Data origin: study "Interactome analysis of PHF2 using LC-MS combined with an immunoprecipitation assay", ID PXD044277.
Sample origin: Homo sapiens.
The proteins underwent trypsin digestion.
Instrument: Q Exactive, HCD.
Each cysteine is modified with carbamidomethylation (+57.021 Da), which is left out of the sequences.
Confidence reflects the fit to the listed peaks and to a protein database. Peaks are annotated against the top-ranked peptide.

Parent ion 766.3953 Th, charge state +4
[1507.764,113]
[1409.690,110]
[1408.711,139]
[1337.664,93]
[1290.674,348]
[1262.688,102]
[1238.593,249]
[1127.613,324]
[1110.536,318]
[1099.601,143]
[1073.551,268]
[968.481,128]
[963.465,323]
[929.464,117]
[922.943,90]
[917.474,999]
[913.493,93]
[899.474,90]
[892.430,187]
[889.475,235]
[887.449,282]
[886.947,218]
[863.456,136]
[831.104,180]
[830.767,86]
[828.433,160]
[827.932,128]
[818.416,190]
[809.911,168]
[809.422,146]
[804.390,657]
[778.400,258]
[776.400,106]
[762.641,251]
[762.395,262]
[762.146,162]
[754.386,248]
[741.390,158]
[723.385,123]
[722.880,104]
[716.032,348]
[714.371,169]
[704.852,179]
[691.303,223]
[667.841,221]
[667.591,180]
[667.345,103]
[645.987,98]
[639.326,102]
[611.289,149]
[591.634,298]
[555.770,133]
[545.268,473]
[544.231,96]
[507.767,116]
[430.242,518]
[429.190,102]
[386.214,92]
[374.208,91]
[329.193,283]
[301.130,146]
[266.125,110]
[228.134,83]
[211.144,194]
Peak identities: 211.144 -> internal-IP; 228.134 -> internal-QV; 266.125 -> internal-HQ; 301.130 -> internal-YH; 329.193 -> y3; 374.208 -> internal-PIY; 429.190 -> internal-YHQ; 430.242 -> y4; 507.767 -> b8²⁺; 544.231 -> b4; 545.268 -> y5; 555.770 -> y10²⁺; 591.634 -> y16³⁺; 611.289 -> y11-NH3²⁺; 639.326 -> internal-PIYHQ; 645.987 -> y17³⁺; 691.303 -> b5; 704.852 -> y13²⁺; 714.371 -> b11²⁺; 716.032 -> y19³⁺; 754.386 -> y14²⁺; 776.400 -> a6; 778.400 -> b12²⁺; 804.390 -> b6; 809.911 -> y15-NH3²⁺; 818.416 -> y15²⁺; 827.932 -> b13²⁺; 828.433 -> b13²⁺+i; 863.456 -> b14²⁺; 886.947 -> y16²⁺; 887.449 -> y16²⁺+i; 889.475 -> a7; 892.430 -> y8; 917.474 -> b7; 963.465 -> y9; 968.481 -> y17²⁺; 1073.551 -> y19²⁺; 1110.536 -> y10; 1127.613 -> b9; 1238.593 -> y11; 1290.674 -> b10; 1337.664 -> y12; 1408.711 -> y13; 1507.764 -> y14
Interpretation: EREEFLIPIYHQVAVQFAD[-18.0106]LHDTPGR (85%)
Mods: dehydration on D19; Monoisotopic mass: 3061.5410 Da; Mass error: +3.6 ppm; Intensity explained: 78%; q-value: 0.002; Taxon: Homo sapiens; Observed mass: 3061.552 Da; Order not fixed by the main ion series: E1-E4, D19-H21, P24-R26